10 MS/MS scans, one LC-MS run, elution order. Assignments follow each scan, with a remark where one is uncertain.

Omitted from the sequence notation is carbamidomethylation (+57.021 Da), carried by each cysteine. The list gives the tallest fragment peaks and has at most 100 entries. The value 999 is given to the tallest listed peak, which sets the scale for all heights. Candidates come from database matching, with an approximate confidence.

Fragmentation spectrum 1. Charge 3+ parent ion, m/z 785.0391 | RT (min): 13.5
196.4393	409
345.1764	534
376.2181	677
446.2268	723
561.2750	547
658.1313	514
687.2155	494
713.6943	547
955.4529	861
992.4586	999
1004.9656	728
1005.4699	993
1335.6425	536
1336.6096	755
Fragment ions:
376.2181  y4
992.4586  y10
1335.6425  y13 +TNK
1004.9656  y21++
345.1764  b3 +TDK
446.2268  b4 +T
1005.4699  y21++ M+1
Match: TDKTGASTNAATNKGQCAAEGATK
Confidence: toss-up

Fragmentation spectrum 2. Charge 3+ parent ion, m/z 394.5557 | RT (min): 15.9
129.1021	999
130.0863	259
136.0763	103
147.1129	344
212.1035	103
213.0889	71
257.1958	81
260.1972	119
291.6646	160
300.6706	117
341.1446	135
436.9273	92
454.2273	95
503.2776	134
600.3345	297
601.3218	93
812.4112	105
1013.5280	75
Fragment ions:
147.1129  y1 +K
260.1972  y2 +I
503.2776  y4 +NE
600.3345  y5 +P
300.6706  y5++
812.4112  y7 +PD
291.6646  b5++
129.1021  y1-H2O
130.0863  y1-NH3
212.1035  internal-PN
257.1958  internal-KK
341.1446  internal-PNE
454.2273  internal-PNEI
Match: [+42.0106]-AKKPDPNEIK
Confidence: near certain

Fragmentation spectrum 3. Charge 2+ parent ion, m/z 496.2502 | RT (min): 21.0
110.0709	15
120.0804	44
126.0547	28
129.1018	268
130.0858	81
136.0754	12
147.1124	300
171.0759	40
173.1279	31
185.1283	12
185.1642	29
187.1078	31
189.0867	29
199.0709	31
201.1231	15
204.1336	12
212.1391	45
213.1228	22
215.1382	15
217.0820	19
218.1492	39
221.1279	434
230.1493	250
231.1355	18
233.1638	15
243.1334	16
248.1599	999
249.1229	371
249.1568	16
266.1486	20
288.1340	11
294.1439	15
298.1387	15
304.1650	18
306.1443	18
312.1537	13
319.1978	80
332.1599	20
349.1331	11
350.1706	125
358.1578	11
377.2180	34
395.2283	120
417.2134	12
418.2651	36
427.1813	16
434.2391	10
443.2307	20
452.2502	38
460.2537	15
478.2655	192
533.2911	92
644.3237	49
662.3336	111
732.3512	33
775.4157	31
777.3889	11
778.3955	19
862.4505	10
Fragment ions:
147.1124  y1 +K
218.1492  y2 +A
319.1978  y3 +T
418.2651  y4 +V
533.2911  y5 +D
662.3336  y6 +E
775.4157  y7 +L
862.4505  y8 +S
217.0820  b2 +ES
129.1018  y1-H2O
130.0858  y1-NH3
201.1231  y2-NH3
644.3237  y6-H2O
199.0709  b2-H2O
312.1537  b3-H2O
189.0867  a2
358.1578  internal-LED
Match: ESLEDVTAK
Confidence: near certain

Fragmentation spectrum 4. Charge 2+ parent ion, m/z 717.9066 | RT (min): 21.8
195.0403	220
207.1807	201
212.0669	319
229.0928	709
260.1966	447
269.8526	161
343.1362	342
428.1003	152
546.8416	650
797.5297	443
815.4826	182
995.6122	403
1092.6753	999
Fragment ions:
260.1966  y2 +IK
797.5297  y7
1092.6753  y10 +PPT
546.8416  y10++
229.0928  b2 +NN
343.1362  b3 +N
212.0669  b2-NH3
Match: NNNPPTPVNKVIK
Confidence: very likely

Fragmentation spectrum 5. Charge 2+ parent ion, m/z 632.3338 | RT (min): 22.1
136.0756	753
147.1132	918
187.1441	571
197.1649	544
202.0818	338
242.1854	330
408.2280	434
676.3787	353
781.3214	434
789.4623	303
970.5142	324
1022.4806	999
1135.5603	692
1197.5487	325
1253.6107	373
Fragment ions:
147.1132  y1 +K
408.2280  y3 +NF
781.3214  y6 +DEE
1022.4806  y8 +LQ
1135.5603  y9 +L
242.1854  b2 +KL
Match: KLLQDEENFK
Confidence: near certain

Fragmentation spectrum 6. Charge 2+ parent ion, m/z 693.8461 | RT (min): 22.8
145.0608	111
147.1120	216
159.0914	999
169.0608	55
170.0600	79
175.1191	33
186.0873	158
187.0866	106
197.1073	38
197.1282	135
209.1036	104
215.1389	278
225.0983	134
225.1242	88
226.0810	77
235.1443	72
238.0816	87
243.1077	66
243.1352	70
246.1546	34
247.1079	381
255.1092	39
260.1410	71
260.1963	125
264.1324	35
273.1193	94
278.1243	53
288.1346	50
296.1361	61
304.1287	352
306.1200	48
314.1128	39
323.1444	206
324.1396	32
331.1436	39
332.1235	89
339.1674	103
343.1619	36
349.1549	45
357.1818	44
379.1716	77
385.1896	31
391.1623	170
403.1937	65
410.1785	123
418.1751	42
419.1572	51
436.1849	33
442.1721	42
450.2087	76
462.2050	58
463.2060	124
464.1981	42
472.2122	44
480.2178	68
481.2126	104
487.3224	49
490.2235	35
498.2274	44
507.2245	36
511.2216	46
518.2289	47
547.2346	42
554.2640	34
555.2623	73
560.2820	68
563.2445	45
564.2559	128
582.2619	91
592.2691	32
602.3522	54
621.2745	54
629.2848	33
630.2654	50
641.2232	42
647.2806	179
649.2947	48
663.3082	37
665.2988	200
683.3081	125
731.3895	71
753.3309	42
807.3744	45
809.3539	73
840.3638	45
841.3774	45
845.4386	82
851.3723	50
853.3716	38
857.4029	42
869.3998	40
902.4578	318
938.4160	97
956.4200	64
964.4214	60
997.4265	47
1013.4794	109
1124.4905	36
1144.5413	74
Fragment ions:
147.1120  y1 +K
260.1963  y2 +I
487.3224  y4 +NI
602.3522  y5 +D
731.3895  y6 +E
845.4386  y7 +N
902.4578  y8 +G
1144.5413  y10 +NQ
243.1352  b2 +EL
357.1818  b3 +N
1013.4794  y9-NH3
225.1242  b2-H2O
339.1674  b3-H2O
215.1389  a2
Match: ELNQGNEDNIIK
Confidence: near certain

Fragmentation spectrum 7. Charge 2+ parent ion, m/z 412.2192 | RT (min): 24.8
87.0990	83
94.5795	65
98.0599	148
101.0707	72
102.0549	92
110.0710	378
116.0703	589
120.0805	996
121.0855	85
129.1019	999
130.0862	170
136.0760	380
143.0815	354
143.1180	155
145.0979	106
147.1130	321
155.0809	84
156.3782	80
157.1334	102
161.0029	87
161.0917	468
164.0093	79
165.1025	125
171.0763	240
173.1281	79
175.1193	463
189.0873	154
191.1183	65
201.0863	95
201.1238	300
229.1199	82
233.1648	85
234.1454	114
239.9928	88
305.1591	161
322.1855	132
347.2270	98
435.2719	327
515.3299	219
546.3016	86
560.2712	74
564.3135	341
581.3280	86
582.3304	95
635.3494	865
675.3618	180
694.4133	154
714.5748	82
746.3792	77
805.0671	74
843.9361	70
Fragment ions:
175.1193  y1 +R
322.1855  y2 +F
435.2719  y3 +L
564.3135  y4 +E
635.3494  y5 +A
189.0873  b2 +ST
305.1591  y2-NH3
546.3016  y4-H2O
171.0763  b2-H2O
161.0917  a2
102.0549  Imm-E
120.0805  Imm-F
121.0855  Imm-F M+1
Match: STAELFR
Confidence: near certain

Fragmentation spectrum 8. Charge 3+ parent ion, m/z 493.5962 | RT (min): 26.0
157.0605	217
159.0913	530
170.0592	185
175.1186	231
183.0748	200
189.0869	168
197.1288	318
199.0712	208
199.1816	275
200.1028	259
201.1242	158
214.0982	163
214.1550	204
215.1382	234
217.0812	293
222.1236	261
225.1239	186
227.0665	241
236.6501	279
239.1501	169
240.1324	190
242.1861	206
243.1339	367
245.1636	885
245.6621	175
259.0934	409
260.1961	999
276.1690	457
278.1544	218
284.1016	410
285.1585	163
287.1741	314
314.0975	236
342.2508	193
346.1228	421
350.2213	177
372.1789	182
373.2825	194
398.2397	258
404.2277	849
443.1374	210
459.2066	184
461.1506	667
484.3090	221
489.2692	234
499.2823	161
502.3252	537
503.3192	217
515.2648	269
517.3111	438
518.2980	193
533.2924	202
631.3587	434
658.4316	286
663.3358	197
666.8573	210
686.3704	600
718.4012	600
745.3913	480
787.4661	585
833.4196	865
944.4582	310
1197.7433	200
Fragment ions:
260.1961  y2 +IK
373.2825  y3 +I
502.3252  y4 +E
631.3587  y5 +E
718.4012  y6 +S
833.4196  y7 +D
276.1690  b2 +FK
404.2277  b3 +Q
517.3111  b4 +I
242.1861  y2-H2O
484.3090  y4-H2O
944.4582  y8-H2O
346.1228  internal-SEE
459.2066  internal-SEEI
461.1506  internal-EDSE
499.2823  internal-KQIE
Match: FKQIEDSEEIIK
Confidence: near certain

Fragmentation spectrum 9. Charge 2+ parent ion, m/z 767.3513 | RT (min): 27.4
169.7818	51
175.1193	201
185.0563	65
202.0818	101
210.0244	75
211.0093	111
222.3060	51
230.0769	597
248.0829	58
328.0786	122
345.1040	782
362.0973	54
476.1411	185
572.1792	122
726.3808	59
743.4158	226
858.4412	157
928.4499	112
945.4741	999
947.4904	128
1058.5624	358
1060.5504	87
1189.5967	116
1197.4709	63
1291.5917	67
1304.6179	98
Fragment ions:
175.1193  y1 +R
743.4158  y6
858.4412  y7 +D
945.4741  y8 +S
1058.5624  y9 +I
1189.5967  y10 +M
1304.6179  y11 +D
230.0769  b2 +ND
345.1040  b3 +D
476.1411  b4 +M
928.4499  y8-NH3
328.0786  b3-NH3
202.0818  a2
Match: NDDMISDNNNIIR
Confidence: near certain

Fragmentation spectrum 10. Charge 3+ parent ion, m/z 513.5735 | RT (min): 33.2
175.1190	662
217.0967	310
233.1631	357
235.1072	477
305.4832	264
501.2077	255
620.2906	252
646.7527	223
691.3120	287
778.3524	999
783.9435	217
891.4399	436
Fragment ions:
175.1190  y1 +R
620.2906  y5
691.3120  y6 +A
778.3524  y7 +S
891.4399  y8 +I
235.1072  a2
501.2077  internal-DFTH
Match: FDFTHISAGDCLR
Confidence: very likely

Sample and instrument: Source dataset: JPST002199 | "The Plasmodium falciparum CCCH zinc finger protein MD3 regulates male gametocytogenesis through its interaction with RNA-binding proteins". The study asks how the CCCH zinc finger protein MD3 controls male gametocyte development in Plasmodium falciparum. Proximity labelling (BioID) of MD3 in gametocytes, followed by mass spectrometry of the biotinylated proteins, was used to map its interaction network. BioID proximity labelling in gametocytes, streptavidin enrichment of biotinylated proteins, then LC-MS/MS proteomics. Sample details: organism: Plasmodium falciparum. Protease: trypsin. Fragmentation: HCD.